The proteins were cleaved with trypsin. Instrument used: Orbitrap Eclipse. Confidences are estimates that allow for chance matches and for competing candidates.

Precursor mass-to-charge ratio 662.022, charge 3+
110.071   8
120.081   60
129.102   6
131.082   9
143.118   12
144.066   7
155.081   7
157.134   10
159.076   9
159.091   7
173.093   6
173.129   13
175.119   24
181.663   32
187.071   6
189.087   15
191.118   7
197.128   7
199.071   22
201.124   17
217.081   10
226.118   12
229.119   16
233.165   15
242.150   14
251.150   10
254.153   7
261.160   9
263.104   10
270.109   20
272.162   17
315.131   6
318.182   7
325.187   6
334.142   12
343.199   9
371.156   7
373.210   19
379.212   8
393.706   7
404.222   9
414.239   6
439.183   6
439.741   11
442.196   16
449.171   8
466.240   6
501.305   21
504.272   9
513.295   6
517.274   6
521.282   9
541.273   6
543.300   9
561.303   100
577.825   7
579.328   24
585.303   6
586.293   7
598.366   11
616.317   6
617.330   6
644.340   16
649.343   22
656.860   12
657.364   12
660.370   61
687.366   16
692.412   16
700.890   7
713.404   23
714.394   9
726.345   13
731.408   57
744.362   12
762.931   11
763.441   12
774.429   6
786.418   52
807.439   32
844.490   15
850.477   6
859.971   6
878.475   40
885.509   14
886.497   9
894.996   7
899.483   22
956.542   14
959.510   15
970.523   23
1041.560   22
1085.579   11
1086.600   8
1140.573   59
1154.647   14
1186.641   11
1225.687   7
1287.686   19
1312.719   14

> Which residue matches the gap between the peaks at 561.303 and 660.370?
Difference 99.067, in line with valine (V) (residue mass 99.068).

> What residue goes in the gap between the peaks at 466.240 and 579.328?
A difference of 113.088 is observed; it matches leucine or isoleucine (L/I), residue mass 113.084.

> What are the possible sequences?
HLQSILDAFDLAVGTVER
Conf.: 99%

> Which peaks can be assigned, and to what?
immonium H 110.071
immonium F 120.081
y1 175.119
b2 251.150
internal DAF 334.142
b3 379.212
b7++ 404.222
y8-NH3++ 414.239
b8++ 439.741
internal DAFD 449.171
b4 466.240
y4 504.272
y5 561.303
b5 579.328
y6 660.370
b6 692.412
y7-H2O 713.404
y7 731.408
b7 807.439
y8 844.490
a8 850.477
b8 878.475
y9 959.510
b10 1140.573